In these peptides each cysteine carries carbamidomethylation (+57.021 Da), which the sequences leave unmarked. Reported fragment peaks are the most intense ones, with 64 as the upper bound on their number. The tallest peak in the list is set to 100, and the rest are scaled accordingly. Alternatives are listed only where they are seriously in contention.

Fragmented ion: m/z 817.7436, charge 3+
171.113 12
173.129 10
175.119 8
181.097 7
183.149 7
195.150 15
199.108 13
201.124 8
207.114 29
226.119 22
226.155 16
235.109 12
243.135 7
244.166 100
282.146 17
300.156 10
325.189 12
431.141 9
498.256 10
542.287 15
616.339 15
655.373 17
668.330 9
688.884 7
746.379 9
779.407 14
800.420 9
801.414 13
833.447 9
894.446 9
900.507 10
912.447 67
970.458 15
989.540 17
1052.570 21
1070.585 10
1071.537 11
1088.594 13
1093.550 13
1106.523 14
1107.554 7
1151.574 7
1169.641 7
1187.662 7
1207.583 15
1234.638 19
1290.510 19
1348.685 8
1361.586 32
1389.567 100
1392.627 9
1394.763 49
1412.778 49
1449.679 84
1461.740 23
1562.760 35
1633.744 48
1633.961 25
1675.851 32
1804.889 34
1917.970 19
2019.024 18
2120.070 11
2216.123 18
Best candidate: AYPTTLELIGGQTGHPFSFTGEK 99%
Modified residues: none
Calculated mass: 2450.2118 Da
Intensity explained: 33%
Bonds covered: 12 of 22
Source protein: Natterin-like isoform X1 (ntrnl2, A0AC58G0Q7)
Position in protein: 47-69
Residues whose order the peaks leave open: A1-Y2, G10-Q12, G14-H15, P16-F17, S18-K23
Assigned peaks:
171.113 12 n/a
173.129 10 n/a
175.119 8 n/a
181.097 7 n/a
183.149 7 n/a
195.150 15 n/a
199.108 13 n/a
201.124 8 n/a
207.114 29 a2
226.119 22 n/a
226.155 16 n/a
235.109 12 b2
243.135 7 n/a
244.166 100 n/a
282.146 17 y5-18(2+)
300.156 10 int PTT
325.189 12 n/a
431.141 9 n/a
498.256 10 n/a
542.287 15 int PTTLE
616.339 15 n/a
655.373 17 n/a
668.330 9 y6
688.884 7 n/a
746.379 9 n/a
779.407 14 n/a
800.420 9 n/a
801.414 13 n/a
833.447 9 n/a
894.446 9 y8-18
900.507 10 n/a
912.447 67 y8
970.458 15 n/a
989.540 17 n/a
1052.570 21 n/a
1070.585 10 n/a
1071.537 11 n/a
1088.594 13 n/a
1093.550 13 n/a
1106.523 14 y10
1107.554 7 n/a
1151.574 7 n/a
1169.641 7 n/a
1187.662 7 n/a
1207.583 15 y11
1234.638 19 n/a
1290.510 19 n/a
1348.685 8 n/a
1361.586 32 n/a
1389.567 100 n/a
1392.627 9 n/a
1394.763 49 n/a
1412.778 49 n/a
1449.679 84 y14
1461.740 23 n/a
1562.760 35 y15
1633.744 48 n/a
1633.961 25 n/a
1675.851 32 y16
1804.889 34 y17
1917.970 19 y18
2019.024 18 y19
2120.070 11 y20
2216.123 18 n/a

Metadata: Sample species: Danio rerio. The proteins were cleaved with trypsin. Which instrument? Q Exactive HF. The peak lists were processed by MaxQuant, which moves fragments of known charge to their 1+ m/z.